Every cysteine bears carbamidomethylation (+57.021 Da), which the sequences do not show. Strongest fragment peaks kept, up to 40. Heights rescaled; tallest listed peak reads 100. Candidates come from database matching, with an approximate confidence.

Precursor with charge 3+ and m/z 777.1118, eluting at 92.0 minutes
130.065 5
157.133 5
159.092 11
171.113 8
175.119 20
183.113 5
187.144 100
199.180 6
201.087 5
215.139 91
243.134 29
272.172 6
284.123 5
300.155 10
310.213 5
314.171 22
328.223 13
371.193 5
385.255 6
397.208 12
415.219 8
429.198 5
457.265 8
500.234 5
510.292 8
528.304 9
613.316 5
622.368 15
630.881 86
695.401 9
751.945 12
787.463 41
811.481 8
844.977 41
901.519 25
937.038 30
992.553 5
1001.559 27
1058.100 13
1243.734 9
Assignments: 175.119 = y1; 187.144 = a2; 201.087 = EA internal; 215.139 = b2; 243.134 = IE internal; 300.155 = AID internal; 310.213 = b3-H2O; 314.171 = IEA internal; 328.223 = b3; 371.193 = AIDA internal; 385.255 = y3; 429.198 = EAID internal; 457.265 = b4; 510.292 = b5-H2O; 528.304 = b5; 622.368 = y11-NH3++; 630.881 = y11++; 695.401 = y12++; 751.945 = y13++; 787.463 = y14++; 811.481 = y7; 844.977 = y15++; 901.519 = y16++; 937.038 = y17++; 992.553 = y18-H2O++; 1001.559 = y18++; 1058.100 = y19++; 1243.734 = y11-NH3
Proposed peptides:
#1 TLIEAIDAIEPPVRPSNKPLR | leaning
#2 TLLEAIDAIEPPVRPSNKPLR | doubtful

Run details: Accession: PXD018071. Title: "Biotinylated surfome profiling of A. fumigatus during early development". Derived from Aspergillus fumigatus CEA10. Experimental condition: strain: CEA10; extract: SDS buffer extract. Digestion of the proteins employed trypsin. Data were collected on Q Exactive HF.